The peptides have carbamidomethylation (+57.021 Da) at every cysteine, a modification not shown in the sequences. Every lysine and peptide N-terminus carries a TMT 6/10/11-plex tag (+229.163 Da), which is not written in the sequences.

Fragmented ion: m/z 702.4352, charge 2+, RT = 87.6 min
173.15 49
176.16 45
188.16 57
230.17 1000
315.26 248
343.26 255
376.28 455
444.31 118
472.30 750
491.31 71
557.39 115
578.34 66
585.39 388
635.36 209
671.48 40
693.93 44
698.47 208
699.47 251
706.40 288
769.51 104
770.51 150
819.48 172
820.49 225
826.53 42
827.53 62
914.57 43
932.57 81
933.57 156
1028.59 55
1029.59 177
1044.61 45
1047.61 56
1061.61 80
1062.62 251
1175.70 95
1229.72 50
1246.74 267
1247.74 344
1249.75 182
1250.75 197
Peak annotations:
| m/z | ion |
|---|---|
| 376.28 | y1 +K |
| 491.31 | y2 +D |
| 578.34 | y3 +S |
| 635.36 | y4 +G |
| 706.40 | y5 +A |
| 819.48 | y6 +I |
| 932.57 | y7 +I |
| 1061.61 | y8 +E |
| 343.26 | b1 +I |
| 472.30 | b2 +E |
| 585.39 | b3 +I |
| 698.47 | b4 +I |
| 769.51 | b5 +A |
| 826.53 | b6 +G |
| 1028.59 | b8 +SD |
| 914.57 | y7-H2O |
| 315.26 | a1 |
| 444.31 | a2 |
| 557.39 | a3 |
| 230.17 | tag ion |
Shortlist:
#1 IEIIAGSDK, probability 99%
Elemental formula: C57[13C]8H112N12[15N]2O19; Error: +8.6 ppm; Intensity explained: 63%; Cleavages seen: 8 of 8; From protein: aspartate kinase (Dhaf_3243, B8G1K9); Location: 316-324; Organism: Desulfitobacterium hafniense; Neutral mass: 1402.856 Da

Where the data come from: Source organism: Desulfitobacterium hafniense DCB-2. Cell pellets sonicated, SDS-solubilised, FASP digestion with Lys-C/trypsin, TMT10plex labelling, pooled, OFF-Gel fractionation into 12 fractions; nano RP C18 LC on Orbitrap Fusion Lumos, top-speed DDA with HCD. Conditions of this sample: strain: DCB-2; material: cells; extract: OFF-Gel peptide fraction; fraction: 01. Protease: trypsin. The measurements used Orbitrap Fusion Lumos as the mass spectrometer and HCD for fragmentation.